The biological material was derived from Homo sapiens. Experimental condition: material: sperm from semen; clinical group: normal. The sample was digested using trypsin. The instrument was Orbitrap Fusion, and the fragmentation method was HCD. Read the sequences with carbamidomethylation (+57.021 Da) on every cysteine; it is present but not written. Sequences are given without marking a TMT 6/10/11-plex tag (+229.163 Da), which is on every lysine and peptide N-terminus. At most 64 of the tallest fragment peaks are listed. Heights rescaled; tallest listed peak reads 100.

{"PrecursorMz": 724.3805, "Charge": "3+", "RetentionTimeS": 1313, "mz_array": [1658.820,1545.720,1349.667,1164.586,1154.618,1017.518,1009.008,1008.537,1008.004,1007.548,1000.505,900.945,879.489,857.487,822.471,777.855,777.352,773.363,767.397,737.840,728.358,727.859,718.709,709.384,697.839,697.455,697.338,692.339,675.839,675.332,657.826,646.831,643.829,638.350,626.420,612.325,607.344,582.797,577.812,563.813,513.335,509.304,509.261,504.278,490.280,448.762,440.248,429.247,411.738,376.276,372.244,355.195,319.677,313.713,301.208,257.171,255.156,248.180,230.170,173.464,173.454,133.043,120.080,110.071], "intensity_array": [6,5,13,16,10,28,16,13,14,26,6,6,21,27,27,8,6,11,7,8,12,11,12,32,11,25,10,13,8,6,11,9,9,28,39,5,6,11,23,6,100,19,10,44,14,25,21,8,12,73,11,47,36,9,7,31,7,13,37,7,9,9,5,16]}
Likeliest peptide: AAHEALGQFCCALHK (prob. 0.99)
Formula: C89[13C]8H153N25[15N]2O25S2; Theoretical neutral mass: 2170.1181 Da; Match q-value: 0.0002; Protein match: Importin-4 (IPO4, Q8TEX9); Protein positions: 716-730; Organism: Homo sapiens; Precursor neutral mass: 2170.120 Da
Annotated peaks:
y1: 376.276
y2: 513.335
y2 2+: 257.171
y3: 626.420
y3 2+: 313.713
y4: 697.455
y5: 857.487
y5 2+: 429.247
y6: 1017.518
y6 2+: 509.261
y7: 1164.586
y7 2+: 582.797
y8 2+: 646.831
y9: 1349.667
y9 2+: 675.332
y11 2+: 767.397
b1: 301.208
b2: 372.244
b3: 509.304
b3 2+: 255.156
b4: 638.350
b4 2+: 319.677
b5: 709.384
b5 2+: 355.195
b6: 822.471
b6 2+: 411.738
b7: 879.489
b7 2+: 440.248
b8: 1007.548
b8 2+: 504.278
b9: 1154.618
b9 2+: 577.812
b10 2+: 657.826
b11 2+: 737.840
b12: 1545.720
b12 2+: 773.363
p-NH3 3+: 718.709
H immonium: 110.071
F immonium: 120.080
C(cam) immonium: 133.043
intact tag: 230.170
y9 2+ iso1: 675.839